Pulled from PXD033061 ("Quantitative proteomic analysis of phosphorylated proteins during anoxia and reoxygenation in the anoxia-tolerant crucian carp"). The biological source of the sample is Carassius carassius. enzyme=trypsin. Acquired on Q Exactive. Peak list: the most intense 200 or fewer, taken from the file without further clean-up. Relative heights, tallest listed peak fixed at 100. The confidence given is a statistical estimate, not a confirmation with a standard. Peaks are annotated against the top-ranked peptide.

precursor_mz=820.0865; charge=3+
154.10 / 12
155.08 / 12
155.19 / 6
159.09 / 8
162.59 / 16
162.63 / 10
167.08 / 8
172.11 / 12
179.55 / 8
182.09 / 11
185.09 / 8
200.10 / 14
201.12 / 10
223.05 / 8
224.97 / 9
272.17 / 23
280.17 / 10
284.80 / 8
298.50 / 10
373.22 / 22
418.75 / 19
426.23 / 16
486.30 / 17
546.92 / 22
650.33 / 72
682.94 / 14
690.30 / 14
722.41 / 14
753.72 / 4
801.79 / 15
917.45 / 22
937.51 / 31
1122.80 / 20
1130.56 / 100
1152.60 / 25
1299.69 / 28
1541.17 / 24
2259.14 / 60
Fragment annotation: 272.17 -> y2, 373.22 -> y3, 486.30 -> y4, 937.51 -> y9, 1152.60 -> y11, 1299.69 -> y12, 2259.14 -> y20, 753.72 -> y20^3, 200.10 -> b2, 917.45 -> b8, 182.09 -> b2-18, 172.11 -> a2, 426.23 -> int PSLQ
Ranked matches:
  QAPSLQYEEIFSQGASHVITPR | fairly confident, 90%
Modified residues: none | Elemental formula: C109H168N30O35 | Bonds covered: 8 of 21 | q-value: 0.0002